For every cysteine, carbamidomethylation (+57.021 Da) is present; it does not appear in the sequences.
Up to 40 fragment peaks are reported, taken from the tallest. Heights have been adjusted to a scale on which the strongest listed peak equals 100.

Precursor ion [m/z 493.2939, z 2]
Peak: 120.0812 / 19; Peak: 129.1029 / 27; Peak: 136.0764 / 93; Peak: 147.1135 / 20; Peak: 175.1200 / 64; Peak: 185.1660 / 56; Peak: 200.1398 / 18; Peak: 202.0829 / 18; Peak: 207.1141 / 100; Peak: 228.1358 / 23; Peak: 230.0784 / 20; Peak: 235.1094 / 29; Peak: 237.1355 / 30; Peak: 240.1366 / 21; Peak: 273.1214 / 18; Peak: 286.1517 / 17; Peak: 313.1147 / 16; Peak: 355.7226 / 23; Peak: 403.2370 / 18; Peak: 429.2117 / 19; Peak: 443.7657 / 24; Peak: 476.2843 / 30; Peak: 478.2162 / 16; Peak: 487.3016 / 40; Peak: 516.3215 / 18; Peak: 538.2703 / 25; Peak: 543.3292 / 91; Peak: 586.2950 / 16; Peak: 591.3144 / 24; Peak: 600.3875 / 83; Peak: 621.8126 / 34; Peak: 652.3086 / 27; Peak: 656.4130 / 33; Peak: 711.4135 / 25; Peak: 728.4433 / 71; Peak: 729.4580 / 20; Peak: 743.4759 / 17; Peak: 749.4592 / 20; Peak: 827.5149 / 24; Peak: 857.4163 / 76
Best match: ASVQLNVVR (0.99)
PTMs: none
Monoisotopic mass: 984.5716 Da
Matched intensity: 24%
Cleavages seen: 5 of 8
Source protein: Probable exosome complex exonuclease RRP44 (dis-3, Q17632)
Position in protein: 844-852
Protein's organism: Caenorhabditis elegans
Order not shown by the fragments: A1-S2, N6-V8
Assigned peaks:
Peak: 120.0812 / 19 [none]; Peak: 129.1029 / 27 [none]; Peak: 136.0764 / 93 [none]; Peak: 147.1135 / 20 [none]; Peak: 175.1200 / 64 [y(1)+]; Peak: 185.1660 / 56 [none]; Peak: 200.1398 / 18 [none]; Peak: 202.0829 / 18 [none]; Peak: 207.1141 / 100 [none]; Peak: 228.1358 / 23 [none]; Peak: 230.0784 / 20 [none]; Peak: 235.1094 / 29 [none]; Peak: 237.1355 / 30 [none]; Peak: 240.1366 / 21 [b(3)-H2O+]; Peak: 273.1214 / 18 [none]; Peak: 286.1517 / 17 [none]; Peak: 313.1147 / 16 [none]; Peak: 355.7226 / 23 [none]; Peak: 403.2370 / 18 [none]; Peak: 429.2117 / 19 [none]; Peak: 443.7657 / 24 [none]; Peak: 476.2843 / 30 [none]; Peak: 478.2162 / 16 [none]; Peak: 487.3016 / 40 [y(4)+]; Peak: 516.3215 / 18 [none]; Peak: 538.2703 / 25 [none]; Peak: 543.3292 / 91 [none]; Peak: 586.2950 / 16 [none]; Peak: 591.3144 / 24 [none]; Peak: 600.3875 / 83 [y(5)+]; Peak: 621.8126 / 34 [none]; Peak: 652.3086 / 27 [none]; Peak: 656.4130 / 33 [none]; Peak: 711.4135 / 25 [y(6)-NH3+]; Peak: 728.4433 / 71 [y(6)+]; Peak: 729.4580 / 20 [none]; Peak: 743.4759 / 17 [none]; Peak: 749.4592 / 20 [none]; Peak: 827.5149 / 24 [y(7)+]; Peak: 857.4163 / 76 [none]

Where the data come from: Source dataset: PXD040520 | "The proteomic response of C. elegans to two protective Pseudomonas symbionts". Organism of origin: Caenorhabditis elegans. Protein cleavage by trypsin. The spectra come from Orbitrap Fusion Lumos, and fragmentation was by HCD.